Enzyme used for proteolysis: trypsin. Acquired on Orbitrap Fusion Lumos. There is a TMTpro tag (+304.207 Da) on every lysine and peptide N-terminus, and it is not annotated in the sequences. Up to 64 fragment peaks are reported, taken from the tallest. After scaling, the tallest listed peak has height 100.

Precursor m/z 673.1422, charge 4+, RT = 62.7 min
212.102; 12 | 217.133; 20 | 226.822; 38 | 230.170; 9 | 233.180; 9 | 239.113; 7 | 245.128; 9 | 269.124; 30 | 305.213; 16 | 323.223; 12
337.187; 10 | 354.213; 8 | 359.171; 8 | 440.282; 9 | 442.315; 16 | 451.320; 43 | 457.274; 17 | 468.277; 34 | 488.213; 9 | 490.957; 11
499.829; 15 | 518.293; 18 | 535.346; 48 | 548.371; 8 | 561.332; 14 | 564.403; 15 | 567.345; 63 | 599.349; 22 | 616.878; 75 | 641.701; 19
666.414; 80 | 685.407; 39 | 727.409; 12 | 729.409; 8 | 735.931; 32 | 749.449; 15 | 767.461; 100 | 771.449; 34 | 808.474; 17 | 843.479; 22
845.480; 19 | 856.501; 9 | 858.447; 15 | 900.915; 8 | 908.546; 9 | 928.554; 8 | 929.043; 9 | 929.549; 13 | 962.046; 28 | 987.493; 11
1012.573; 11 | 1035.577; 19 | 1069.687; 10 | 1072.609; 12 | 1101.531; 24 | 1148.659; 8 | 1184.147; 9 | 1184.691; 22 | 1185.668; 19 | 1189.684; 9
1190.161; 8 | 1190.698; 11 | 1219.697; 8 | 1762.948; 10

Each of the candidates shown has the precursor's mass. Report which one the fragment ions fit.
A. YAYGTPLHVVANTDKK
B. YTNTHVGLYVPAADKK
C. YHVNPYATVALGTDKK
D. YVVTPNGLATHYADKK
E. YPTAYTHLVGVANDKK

Answer: D (YVVTPNGLATHYADKK).

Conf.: 0.99
Annotated peaks:
y1+ 451.32
y2++ 442.32
y3++ 499.83
y4+ 1069.69
y4++ 535.35
y5++ 616.88
y6++ 685.41
y6+++ 457.27
y7++ 735.93
y7+++ 490.96
y8++ 771.45
y10++ 856.50
y12++ 962.05
y12+++ 641.70
y13++ 1012.57
b1+ 468.28
b2+ 567.35
b3+ 666.41
b4+ 767.46
b7+ 1035.58
b8+ 1148.66
b9+ 1219.70
b11++ 729.41
b4-H2O+ 749.45
a1+ 440.28
int(PN) 212.10
int(TH) 239.11
int(PNG) 269.12
tag ion 305.21